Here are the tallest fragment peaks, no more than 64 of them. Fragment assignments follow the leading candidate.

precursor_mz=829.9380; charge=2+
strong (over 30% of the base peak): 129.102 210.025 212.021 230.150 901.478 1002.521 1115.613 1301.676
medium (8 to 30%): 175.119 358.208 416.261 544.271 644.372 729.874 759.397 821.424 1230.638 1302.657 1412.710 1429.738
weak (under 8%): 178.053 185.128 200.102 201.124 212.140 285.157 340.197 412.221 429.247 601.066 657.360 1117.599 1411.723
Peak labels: 175.119 is y1 +R, 416.261 is y4 +AAV, 644.372 is y6 +LD, 759.397 is y7 +D, 901.478 is y9 +AA, 1002.521 is y10 +T, 1115.613 is y11 +L, 1230.638 is y12 +D, 1301.676 is y13 +A, 1429.738 is y14 +Q, 230.150 is b2 +TK, 358.208 is b3 +Q, 429.247 is b4 +A, 544.271 is b5 +D, 657.360 is b6 +L, 1411.723 is y14-H2O, 1412.710 is y14-NH3, 212.140 is b2-H2O, 340.197 is b3-H2O, 412.221 is b4-NH3, 821.424 is prec-NH3^2+, 200.102 is int. QA
Suggested sequence: TKQADLTAADLDAAVR, very strong, 99%
Modifications: none; Chemical formula: C69H119N21O26; Calculated mass: 1657.8635 Da; Explained intensity: 62%; Bonds covered: 10 of 15; From protein: Large ribosomal subunit protein uL11 (rplK, Q9HWC5); Taxon: Pseudomonas aeruginosa; Order not fixed by the main ion series: T1-K2, L11-D12, A13-V15

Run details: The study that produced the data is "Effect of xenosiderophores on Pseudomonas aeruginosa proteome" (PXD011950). Biological source: Pseudomonas aeruginosa PAO1. Experimental condition: strain: PAO1; material: cell lysate; medium: iron-starvation medium. Proteins were proteolysed with trypsin. Source instrument: Q Exactive.